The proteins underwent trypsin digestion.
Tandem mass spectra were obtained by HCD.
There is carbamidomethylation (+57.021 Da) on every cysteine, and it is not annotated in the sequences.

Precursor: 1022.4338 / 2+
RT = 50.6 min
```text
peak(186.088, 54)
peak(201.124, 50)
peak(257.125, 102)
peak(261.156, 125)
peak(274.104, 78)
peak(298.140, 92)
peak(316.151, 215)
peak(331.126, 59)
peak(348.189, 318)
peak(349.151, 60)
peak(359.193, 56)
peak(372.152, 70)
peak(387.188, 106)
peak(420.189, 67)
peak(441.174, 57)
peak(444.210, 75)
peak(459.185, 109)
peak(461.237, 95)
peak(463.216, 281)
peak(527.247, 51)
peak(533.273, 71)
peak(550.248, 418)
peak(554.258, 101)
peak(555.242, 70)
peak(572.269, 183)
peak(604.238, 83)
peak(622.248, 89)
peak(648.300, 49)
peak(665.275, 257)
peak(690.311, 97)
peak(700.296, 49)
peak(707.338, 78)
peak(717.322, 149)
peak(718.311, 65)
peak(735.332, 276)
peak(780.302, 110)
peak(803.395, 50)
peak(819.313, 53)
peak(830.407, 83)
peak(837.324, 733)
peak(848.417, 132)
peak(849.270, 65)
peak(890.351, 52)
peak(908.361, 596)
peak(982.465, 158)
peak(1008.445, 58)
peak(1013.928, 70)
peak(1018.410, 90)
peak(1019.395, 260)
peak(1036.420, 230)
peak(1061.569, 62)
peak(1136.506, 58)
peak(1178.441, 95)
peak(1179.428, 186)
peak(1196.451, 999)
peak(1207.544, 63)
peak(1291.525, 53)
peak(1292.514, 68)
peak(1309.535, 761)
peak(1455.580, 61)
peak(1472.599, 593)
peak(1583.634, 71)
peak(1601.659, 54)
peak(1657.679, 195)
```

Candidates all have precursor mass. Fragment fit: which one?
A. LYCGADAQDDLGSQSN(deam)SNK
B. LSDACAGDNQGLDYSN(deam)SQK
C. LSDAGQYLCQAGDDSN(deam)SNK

C, peptide LSDAGQYLCQAGDDSN(deam)SNK. Matches among the b and y ions: 4 for A, 4 for B and 23 for C.

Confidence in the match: 0.99
Interpreted peaks:
* 186.09 = int GQ
* 201.12 = b2
* 257.13 = int AGQ
* 261.16 = y2
* 274.10 = int SDA
* 298.14 = b3-H2O
* 316.15 = b3
* 331.13 = int SDAG
* 348.19 = y3
* 349.15 = int GQY
* 359.19 = a4
* 372.15 = int DAGQ
* 387.19 = b4
* 420.19 = int AGQY
* 444.21 = b5
* 463.22 = y4
* 550.25 = y5
* 554.26 = b6-H2O
* 555.24 = b6-NH3
* 572.27 = b6
* 665.28 = y6
* 707.34 = a7
* 717.32 = b7-H2O
* 718.31 = b7-NH3
* 735.33 = b7
* 780.30 = y7
* 819.31 = y8-H2O
* 830.41 = b8-H2O
* 837.32 = y8
* 848.42 = b8
* 890.35 = y9-H2O
* 908.36 = y9
* 1008.45 = b9
* 1013.93 = precursor-NH3 2+
* 1018.41 = y10-H2O
* 1019.40 = y10-NH3
* 1036.42 = y10
* 1136.51 = b10
* 1178.44 = y11-H2O
* 1179.43 = y11-NH3
* 1196.45 = y11
* 1207.54 = b11
* 1291.53 = y12-H2O
* 1292.51 = y12-NH3
* 1309.54 = y12
* 1455.58 = y13-NH3
* 1472.60 = y13
* 1583.63 = y14-NH3
* 1657.68 = y15